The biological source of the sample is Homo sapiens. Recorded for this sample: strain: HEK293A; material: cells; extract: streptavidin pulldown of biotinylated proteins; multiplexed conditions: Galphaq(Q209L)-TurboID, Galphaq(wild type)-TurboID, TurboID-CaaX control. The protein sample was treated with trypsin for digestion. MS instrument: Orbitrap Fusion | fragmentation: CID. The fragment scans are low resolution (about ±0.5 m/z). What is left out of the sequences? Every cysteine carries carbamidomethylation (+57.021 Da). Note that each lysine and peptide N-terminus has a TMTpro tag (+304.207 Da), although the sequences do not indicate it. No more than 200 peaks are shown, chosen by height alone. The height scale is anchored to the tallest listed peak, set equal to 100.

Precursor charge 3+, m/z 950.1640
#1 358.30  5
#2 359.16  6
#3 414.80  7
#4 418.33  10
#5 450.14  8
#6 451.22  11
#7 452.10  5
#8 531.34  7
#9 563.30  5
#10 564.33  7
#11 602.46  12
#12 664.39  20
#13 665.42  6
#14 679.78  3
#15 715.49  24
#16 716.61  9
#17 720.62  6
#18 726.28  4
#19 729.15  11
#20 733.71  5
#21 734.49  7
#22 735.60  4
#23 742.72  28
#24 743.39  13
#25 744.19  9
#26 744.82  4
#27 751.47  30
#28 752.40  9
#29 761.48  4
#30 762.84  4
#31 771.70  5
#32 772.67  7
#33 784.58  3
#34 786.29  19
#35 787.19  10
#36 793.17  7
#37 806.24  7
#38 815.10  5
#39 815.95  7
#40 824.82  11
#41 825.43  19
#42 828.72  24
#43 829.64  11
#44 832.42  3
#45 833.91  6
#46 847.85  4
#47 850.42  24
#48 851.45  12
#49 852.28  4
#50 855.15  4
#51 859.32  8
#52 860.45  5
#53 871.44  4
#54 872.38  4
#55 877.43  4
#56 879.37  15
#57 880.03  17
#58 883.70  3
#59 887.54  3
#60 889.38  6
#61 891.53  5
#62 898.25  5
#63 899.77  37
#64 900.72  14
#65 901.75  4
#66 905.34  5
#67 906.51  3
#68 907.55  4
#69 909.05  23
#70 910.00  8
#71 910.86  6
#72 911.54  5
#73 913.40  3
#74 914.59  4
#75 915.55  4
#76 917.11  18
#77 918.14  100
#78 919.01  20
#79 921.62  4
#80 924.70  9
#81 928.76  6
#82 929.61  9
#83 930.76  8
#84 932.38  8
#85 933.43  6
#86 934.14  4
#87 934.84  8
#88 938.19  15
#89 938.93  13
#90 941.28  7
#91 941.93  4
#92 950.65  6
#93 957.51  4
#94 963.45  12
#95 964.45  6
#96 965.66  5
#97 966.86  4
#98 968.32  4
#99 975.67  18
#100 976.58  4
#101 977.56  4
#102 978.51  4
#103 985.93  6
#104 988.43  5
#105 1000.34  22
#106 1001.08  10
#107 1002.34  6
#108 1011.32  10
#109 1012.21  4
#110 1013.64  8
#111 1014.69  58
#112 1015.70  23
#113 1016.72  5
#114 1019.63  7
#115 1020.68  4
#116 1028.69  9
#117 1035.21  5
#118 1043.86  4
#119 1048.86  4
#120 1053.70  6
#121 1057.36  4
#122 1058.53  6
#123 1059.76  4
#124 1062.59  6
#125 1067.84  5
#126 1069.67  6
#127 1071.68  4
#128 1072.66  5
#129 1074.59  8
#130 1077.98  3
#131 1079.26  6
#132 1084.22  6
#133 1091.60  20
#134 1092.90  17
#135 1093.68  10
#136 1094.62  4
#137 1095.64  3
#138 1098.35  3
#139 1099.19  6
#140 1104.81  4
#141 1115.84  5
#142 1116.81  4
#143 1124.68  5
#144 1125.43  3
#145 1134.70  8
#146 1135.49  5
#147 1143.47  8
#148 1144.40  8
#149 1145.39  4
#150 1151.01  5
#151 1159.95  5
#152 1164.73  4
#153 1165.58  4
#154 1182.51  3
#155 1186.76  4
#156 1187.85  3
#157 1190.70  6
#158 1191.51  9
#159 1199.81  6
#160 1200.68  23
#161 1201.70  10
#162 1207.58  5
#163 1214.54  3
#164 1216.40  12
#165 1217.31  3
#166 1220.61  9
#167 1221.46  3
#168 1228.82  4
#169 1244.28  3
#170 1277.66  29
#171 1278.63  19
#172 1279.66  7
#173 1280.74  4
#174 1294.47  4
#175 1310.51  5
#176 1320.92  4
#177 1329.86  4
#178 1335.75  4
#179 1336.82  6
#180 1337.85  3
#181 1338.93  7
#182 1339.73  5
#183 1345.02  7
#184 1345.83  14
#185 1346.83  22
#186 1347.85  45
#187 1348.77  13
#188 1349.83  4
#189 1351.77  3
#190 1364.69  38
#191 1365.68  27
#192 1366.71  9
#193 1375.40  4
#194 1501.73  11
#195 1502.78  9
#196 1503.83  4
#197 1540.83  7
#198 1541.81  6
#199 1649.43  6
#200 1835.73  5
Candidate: LIALLAN[Deamidated]GEFHSGEQLGETLGMSR
P(correct): 99%
Runners-up: none found
Modifications: deamidation on N7; Calculated monoisotopic mass: 2847.4761 Da; Precursor error: -2.1 ppm; Bond coverage: 20 of 23; Organism: Escherichia coli; Order taken from the database: G21-R24
Annotated peaks: 918.14 = y17++; 1014.69 = b7; 1347.85 = b10; 1364.69 = y13; 899.77 = b6; 751.47 = y14++; 1277.66 = y12; 1365.68 = y13 iso1; 850.42 = y8; 828.72 = b5; 715.49 = b4; 1015.70 = b7 iso1; 909.05 = y17-H2O++; 1000.34 = b16++; 664.39 = y6; 1091.60 = y10; 1278.63 = y12 iso1; 975.67 = y18++; 879.37 = b14++; 900.72 = b6 iso1; 1348.77 = b10 iso1; 602.46 = b3; 963.45 = y9; 1216.40 = y23++; 851.45 = y8 iso1; 829.64 = b5 iso1; 1501.73 = y14; 824.82 = y15++; 418.33 = b1; 1011.32 = y19++; 1502.78 = y14 iso1; 1220.61 = y11; 1028.69 = b17++; 716.61 = b4 iso1; 450.14 = y4; 531.34 = b2; 964.45 = y9 iso1; 1053.70 = b8-H2O; 665.42 = y6 iso1; 563.30 = y5; 1071.68 = b8; 1329.86 = b10-H2O; 832.42 = y8-H2O; 1221.46 = y11 iso1